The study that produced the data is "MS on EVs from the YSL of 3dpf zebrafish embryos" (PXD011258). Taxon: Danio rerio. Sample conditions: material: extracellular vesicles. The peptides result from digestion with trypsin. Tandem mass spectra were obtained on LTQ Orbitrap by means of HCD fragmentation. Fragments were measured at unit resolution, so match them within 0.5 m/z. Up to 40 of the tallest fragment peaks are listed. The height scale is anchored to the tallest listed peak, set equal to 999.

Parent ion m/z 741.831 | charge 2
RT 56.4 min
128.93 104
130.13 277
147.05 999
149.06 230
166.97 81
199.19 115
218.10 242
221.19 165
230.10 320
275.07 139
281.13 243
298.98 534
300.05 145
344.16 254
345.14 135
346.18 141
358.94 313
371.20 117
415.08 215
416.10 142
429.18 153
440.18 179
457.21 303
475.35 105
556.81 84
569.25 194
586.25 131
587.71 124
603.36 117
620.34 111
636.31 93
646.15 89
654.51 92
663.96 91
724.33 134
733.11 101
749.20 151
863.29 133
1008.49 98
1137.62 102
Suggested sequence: TQNIYEMQEAGAQ (0.99)
Modified residues: none
Molecular formula: C61H95N17O24S
Cleavages seen: 10 of 12
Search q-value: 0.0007
Precursor neutral mass: 1481.647 Da
Termini: one end was not made by the enzyme
Order not fixed by the main ion series: T1-Q2, M7-Q8
Peaks accounted for:
147.05  y1 +Q
218.10  y2 +A
275.07  y3 +G
346.18  y4 +A
863.29  y8
230.10  b2 +TQ
344.16  b3 +N
457.21  b4 +I
620.34  b5 +Y
749.20  b6 +E
1008.49  b8 +MQ
586.25  y6-NH3
440.18  b4-NH3
429.18  a4
603.36  y6 or b5-NH3
733.11  parent-H2O^2+